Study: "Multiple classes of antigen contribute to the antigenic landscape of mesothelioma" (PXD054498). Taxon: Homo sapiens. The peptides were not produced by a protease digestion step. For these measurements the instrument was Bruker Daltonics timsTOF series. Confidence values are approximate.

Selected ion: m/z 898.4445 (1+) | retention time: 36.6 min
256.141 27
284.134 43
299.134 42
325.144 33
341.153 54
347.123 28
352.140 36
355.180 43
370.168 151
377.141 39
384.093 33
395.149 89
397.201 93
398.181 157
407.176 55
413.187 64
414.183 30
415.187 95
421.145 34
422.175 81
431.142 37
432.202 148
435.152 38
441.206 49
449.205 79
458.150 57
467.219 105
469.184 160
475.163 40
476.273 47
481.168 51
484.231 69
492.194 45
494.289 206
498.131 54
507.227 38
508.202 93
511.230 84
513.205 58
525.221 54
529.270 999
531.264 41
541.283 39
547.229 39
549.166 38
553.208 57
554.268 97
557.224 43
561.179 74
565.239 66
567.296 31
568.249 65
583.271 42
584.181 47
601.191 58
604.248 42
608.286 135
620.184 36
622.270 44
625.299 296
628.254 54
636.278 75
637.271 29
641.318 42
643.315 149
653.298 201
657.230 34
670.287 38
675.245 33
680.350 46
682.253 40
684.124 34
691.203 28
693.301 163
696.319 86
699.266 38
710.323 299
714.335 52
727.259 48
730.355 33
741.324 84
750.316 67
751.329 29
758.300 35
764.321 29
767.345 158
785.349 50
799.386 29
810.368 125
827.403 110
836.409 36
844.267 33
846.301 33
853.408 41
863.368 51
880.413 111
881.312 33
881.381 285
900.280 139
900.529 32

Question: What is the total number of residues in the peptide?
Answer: Its length is 9 residues.

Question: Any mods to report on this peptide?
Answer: Nope.

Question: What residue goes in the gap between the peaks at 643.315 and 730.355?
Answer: Spacing 87.040 -> serine (S), residue mass 87.032.

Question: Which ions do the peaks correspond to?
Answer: 529.270 -> y5, 710.323 -> b7, 625.299 -> a6, 653.298 -> b6, 693.301 -> b7-NH3, 767.345 -> b8, 398.181 -> internal-NPW, 370.168 -> b4, 643.315 -> y6, 810.368 -> y8-NH3, 880.413 -> p-H2O, 827.403 -> y8, 467.219 -> b5, 449.205 -> b5-H2O, 636.278 -> b6-NH3, 750.316 -> b8-NH3, 341.153 -> internal-PWG, 299.134 -> internal-PSN, 730.355 -> y7, 637.271 -> b6-NH3 isotope, 751.329 -> b8-NH3 isotope

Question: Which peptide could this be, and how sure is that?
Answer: APSNPWGGL, probability 99%

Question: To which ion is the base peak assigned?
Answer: Assignment for m/z 529.270: y5, i.e. the last 5 residues (PWGGL), charge 1+.

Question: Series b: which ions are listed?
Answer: b4, b5, b6, b7 and b8.

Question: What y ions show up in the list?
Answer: y5, y6, y7 and y8.